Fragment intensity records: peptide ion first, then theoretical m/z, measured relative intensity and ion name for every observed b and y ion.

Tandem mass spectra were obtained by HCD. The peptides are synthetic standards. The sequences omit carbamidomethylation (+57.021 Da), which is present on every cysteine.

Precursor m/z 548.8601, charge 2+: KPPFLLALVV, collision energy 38
118.086|26.5 = y1
217.155|31.5 = y2
226.155|5.0 = b2
348.726|4.7 = b6++
384.244|3.0 = b7++
470.276|3.8 = b4
583.360|21.5 = b5
696.444|32.4 = b6
767.481|100.0 = b7
880.565|70.6 = b8
979.634|5.8 = b9

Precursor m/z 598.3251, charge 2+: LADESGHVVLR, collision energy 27
175.119|17.1 = y1
185.128|22.7 = b2
288.203|4.0 = y2
300.155|16.7 = b3
384.230|6.3 = y7++
387.271|18.1 = y3
429.198|11.4 = b4
448.751|18.8 = y8++
486.340|6.6 = y4
506.265|100.0 = y9++
541.783|89.6 = y10++
623.399|11.9 = y5
680.420|30.9 = y6
710.310|5.1 = b7
767.452|49.7 = y7
809.379|14.1 = b8
896.495|23.9 = y8
908.447|5.2 = b9
1011.522|62.0 = y9
1021.531|10.4 = b10
1082.559|15.0 = y10

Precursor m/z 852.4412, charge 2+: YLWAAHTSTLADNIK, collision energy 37
147.113|46.7 = y1
260.197|30.3 = y2
277.155|100.0 = b2
374.240|19.5 = y3
463.234|18.4 = b3
489.267|16.9 = y4
534.271|20.0 = b4
550.291|12.7 = y10++
560.304|19.1 = y5
605.308|6.5 = b5
673.388|8.8 = y6
714.367|10.8 = y13++
742.367|11.2 = b6
774.436|7.3 = y7
843.415|11.9 = b7
861.468|22.5 = y8
962.515|26.2 = y9
1031.495|6.1 = b9
1099.574|19.9 = y10
1170.611|10.0 = y11
1241.648|11.2 = y12
1330.643|5.3 = b12
1444.686|5.8 = b13

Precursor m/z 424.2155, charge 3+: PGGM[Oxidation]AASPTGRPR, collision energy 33
155.081|38.8 = b2
175.119|36.6 = y1
212.103|21.3 = b3
272.172|16.5 = y2
359.138|14.1 = b4
385.717|12.7 = y7++
421.236|30.8 = y8++
456.754|62.7 = y9++
558.783|20.3 = y11++
587.293|100.0 = y12++